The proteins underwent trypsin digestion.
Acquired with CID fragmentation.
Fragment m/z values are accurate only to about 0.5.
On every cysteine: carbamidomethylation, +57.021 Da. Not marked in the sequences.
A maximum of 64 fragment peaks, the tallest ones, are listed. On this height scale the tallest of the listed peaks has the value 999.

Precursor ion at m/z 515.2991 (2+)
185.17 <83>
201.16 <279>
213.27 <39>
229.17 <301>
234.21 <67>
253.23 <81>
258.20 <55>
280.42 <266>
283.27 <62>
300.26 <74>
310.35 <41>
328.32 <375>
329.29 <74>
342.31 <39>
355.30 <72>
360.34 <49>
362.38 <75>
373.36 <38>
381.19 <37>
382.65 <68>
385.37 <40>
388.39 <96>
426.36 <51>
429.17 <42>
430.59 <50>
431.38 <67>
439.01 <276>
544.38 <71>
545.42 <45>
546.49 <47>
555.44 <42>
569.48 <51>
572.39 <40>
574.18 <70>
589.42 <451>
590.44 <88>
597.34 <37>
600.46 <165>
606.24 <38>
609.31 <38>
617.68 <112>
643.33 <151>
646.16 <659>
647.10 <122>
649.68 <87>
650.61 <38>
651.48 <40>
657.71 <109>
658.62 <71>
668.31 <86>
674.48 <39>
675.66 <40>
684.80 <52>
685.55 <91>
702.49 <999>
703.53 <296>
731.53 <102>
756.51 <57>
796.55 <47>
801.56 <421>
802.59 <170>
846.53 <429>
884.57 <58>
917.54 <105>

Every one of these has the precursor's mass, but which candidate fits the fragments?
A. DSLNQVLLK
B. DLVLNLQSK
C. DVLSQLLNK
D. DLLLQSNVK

It's B: DLVLNLQSK.

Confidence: very high
Interpreted peaks:
702.49  y6
589.42  y5
801.56  y7
328.32  b3
229.17  b2
703.53  y6 isotope
201.16  a2
802.59  y7 isotope
685.55  y6-NH3
590.44  y5 isotope
668.31  b6
362.38  y3
300.26  a3
234.21  y2
796.55  b7
555.44  b5
310.35  b3-H2O
572.39  y5-NH3
651.48  b6-NH3